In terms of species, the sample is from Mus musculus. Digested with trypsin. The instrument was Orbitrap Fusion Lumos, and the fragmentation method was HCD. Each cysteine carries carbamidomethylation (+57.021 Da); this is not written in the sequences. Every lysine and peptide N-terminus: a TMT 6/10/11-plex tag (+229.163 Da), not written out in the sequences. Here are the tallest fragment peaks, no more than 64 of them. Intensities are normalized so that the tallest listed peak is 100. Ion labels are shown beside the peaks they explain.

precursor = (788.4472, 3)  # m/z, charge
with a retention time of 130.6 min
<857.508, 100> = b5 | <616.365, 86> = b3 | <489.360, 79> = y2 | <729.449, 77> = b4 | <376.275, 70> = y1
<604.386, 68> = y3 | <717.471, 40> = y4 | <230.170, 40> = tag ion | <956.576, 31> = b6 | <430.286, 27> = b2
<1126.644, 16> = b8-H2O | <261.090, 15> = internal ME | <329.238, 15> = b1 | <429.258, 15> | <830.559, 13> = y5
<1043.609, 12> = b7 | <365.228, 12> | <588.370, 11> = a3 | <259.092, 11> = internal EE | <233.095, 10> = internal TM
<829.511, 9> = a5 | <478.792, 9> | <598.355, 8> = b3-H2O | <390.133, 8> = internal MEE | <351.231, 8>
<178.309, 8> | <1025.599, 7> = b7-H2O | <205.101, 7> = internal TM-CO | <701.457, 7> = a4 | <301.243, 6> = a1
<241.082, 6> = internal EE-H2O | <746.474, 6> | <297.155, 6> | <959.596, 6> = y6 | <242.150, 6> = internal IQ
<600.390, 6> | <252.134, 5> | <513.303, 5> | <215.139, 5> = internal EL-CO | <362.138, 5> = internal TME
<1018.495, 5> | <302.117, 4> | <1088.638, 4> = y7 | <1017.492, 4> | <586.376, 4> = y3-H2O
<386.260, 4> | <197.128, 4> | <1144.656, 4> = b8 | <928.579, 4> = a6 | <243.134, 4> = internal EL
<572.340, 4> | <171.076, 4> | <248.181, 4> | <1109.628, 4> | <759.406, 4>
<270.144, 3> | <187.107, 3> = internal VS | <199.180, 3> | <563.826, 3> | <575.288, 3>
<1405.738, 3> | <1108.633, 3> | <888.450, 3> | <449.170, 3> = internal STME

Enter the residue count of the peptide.
It contains 16 residues.

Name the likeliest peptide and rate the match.
VTWIQVSTMEELLDLK (99%)

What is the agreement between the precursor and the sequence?
Error in ppm: -1.1 (calculated m/z 788.4481).